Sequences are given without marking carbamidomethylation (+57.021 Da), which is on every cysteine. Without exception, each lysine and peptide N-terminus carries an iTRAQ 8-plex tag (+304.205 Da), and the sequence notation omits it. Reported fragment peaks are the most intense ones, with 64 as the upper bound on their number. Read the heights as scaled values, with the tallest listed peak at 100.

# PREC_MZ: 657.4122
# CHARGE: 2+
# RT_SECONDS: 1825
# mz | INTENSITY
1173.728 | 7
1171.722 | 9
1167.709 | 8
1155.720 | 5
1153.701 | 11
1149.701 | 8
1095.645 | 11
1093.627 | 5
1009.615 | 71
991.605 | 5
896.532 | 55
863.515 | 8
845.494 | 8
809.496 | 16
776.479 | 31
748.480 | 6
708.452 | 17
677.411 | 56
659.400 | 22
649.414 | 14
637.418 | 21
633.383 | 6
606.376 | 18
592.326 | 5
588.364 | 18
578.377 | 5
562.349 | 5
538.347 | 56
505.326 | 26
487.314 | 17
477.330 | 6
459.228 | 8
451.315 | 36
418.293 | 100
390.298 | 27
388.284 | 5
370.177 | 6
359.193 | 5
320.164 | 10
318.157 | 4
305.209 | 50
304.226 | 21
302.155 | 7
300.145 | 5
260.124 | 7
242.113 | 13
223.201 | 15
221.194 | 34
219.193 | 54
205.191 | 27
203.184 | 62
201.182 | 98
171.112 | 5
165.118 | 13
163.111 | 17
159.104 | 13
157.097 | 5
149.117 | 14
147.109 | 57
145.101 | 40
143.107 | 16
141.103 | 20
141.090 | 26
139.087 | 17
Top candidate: ISTAVSK (0.99)
Theoretical neutral mass: 1312.8176 Da
Precursor mass error: -5.9 ppm
Assignments:
ion	m/z
internal STA-H2O	242.113
internal STA	260.124
cleaved tag	305.209
internal STAV	359.193
a1	390.298
b1	418.293
y1	451.315
a2	477.330
b2-H2O	487.314
b2	505.326
y2	538.347
a3	578.377
b3-H2O	588.364
b3	606.376
y3	637.418
a4	649.414
b4-H2O	659.400
b4	677.411
y4	708.452
a5	748.480
b5	776.479
y5	809.496
b6-H2O	845.494
b6	863.515
y6	896.532

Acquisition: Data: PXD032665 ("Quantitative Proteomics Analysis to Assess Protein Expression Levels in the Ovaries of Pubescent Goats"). Taxon: Capra hircus. Sample conditions: strain: Anhui white goat; material: ovary; itraq mix: prepubertal and pubertal ovaries. Proteolysis: trypsin. MS used: Q Exactive HF.